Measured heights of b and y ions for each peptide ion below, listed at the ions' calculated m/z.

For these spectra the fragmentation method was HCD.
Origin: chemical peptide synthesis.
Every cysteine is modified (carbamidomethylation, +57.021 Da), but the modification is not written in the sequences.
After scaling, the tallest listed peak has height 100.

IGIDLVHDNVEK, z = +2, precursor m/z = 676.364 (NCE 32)
147.113 34 y1
171.113 23 b2
276.155 20 y2
284.197 6 b3
371.180 7 y6^2
375.224 5 y3
399.224 56 b4
420.714 5 y7^2
477.256 12 y8^2
489.267 27 y4
512.308 8 b5
534.770 31 y9^2
591.312 28 y10^2
604.294 28 y5
611.376 3 b6
619.822 63 y11^2
741.353 100 y6
748.435 6 b7
840.421 57 y7
863.462 9 b8
953.505 29 y8
977.505 11 b9
1068.532 50 y9
1076.573 13 b10
1181.616 5 y10
1205.616 15 b11
1238.638 17 y11

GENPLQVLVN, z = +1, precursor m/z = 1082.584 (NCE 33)
133.061 5 y1
187.071 26 b2
232.129 10 y2
301.114 100 b3
345.213 4 y3
398.167 68 b4
444.282 3 y4
511.251 45 b5
572.340 5 y5
639.310 67 b6
738.378 92 b7
782.477 6 y7
851.462 61 b8
950.531 6 b9

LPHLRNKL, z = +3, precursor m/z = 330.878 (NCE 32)
132.102 7 y1
211.144 5 b2
260.197 6 y2
322.216 5 y5^2
348.203 2 b3
390.746 100 y6^2
430.267 4 b7^2
439.272 19 y7^2
530.341 38 y4
643.425 98 y5
780.484 53 y6

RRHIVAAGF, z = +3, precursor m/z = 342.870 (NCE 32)
166.086 82 y1
223.108 20 y2
225.638 19 b3^2
282.180 23 b4^2
313.210 5 b2
331.714 48 b5^2
367.233 100 b6^2
402.751 47 b7^2
431.262 50 b8^2
450.268 3 b3
563.352 4 b4
662.421 4 b5
733.458 5 b6

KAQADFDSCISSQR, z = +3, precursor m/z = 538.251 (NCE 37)
175.119 13 y1
200.139 1 b2
303.178 5 y2
328.198 6 b3
390.210 17 y3
399.235 5 b4
432.198 1 b8^2
477.242 100 y4
514.262 17 b5
590.326 43 y5
661.330 13 b6
750.356 12 y6
776.357 21 b7
837.388 7 y7
863.389 6 b8
1023.420 6 b9